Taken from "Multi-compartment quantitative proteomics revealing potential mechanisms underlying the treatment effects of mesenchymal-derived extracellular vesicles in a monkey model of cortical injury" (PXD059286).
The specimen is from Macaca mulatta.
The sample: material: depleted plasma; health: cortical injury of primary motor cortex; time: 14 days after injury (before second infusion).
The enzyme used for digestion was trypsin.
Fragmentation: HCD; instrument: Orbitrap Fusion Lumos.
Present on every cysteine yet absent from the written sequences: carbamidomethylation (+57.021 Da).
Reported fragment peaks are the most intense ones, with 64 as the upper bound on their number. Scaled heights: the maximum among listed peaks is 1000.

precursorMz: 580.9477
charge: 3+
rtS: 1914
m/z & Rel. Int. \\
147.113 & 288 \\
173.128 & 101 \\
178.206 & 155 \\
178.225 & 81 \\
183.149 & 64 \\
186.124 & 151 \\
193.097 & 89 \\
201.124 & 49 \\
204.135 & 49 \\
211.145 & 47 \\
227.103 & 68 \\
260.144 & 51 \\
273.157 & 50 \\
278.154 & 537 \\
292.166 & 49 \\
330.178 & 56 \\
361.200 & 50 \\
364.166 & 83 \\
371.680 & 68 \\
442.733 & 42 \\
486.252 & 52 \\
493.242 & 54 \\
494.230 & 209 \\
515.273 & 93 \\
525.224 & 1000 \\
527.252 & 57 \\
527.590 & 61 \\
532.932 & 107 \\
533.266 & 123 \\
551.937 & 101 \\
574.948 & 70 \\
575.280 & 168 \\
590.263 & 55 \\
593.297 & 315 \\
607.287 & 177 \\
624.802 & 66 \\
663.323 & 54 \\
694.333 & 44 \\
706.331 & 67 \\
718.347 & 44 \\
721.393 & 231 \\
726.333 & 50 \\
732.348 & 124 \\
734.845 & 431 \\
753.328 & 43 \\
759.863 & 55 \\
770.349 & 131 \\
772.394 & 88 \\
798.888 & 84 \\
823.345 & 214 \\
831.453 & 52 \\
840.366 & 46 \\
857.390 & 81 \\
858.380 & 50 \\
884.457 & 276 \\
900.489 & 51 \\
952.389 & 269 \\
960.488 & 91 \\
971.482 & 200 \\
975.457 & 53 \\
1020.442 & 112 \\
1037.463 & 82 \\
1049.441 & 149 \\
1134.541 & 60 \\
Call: SGKGYNYSYKVSEMK
Estimated confidence: 99%
Mods: none
Monoisotopic mass: 1739.8189 Da
Matched intensity: 58%
Protein's organism: Macaca mulatta
Precursor neutral mass: 1739.821 Da
Order not shown by the fragments: S12-E13
Marked peaks: 147.113 y1, 186.124 int. GK, 260.144 y2-H2O, 273.157 b3, 278.154 y2, 292.166 int. YK, 330.178 b4, 361.200 y6(2+), 442.733 y7(2+), 486.252 y8(2+), 493.242 b5, 494.230 y4, 532.932 y13(3+), 533.266 y13(3+) iso1, 551.937 y14(3+), 574.948 precursor-H2O(3+), 575.280 precursor-NH3(3+), 590.263 b6-NH3, 593.297 y5, 607.287 b6, 624.802 y10(2+), 706.331 y11(2+), 721.393 y6, 726.333 y12-NH3(2+), 732.348 b13(2+), 734.845 y12(2+), 753.328 b7-NH3, 770.349 b7, 798.888 y13(2+), 840.366 b8-NH3, 857.390 b8, 884.457 y7, 971.482 y8, 1020.442 b9, 1134.541 y9